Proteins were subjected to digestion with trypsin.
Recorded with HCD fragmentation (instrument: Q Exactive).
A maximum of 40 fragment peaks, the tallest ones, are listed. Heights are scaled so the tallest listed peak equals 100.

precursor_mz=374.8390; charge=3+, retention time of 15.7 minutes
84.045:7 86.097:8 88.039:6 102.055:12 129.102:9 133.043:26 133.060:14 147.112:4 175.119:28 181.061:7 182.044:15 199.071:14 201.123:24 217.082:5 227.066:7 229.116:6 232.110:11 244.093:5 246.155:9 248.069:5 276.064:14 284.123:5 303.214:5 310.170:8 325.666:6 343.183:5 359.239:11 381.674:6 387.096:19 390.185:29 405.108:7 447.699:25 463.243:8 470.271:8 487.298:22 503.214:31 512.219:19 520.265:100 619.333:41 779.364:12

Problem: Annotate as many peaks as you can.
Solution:
mz,ion
175.119,y1
303.214,y2
463.243,y3
520.265,y4
619.333,y5
310.170,y5^2
779.364,y6
390.185,y6^2
447.699,y7^2
512.219,y8^2
229.116,b2
381.674,y6-17^2
503.214,y8-18^2
201.123,a2
248.069,internal DC(+57.02)-28
276.064,internal DC(+57.02)
387.096,internal EDC(+57.02)-18
405.108,internal EDC(+57.02)
84.045,imm E-18
88.039,imm D
102.055,imm E
133.043,imm C(cam)

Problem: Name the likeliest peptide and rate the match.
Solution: VEDC(+57.02)VGC(+57.02)KR (confident)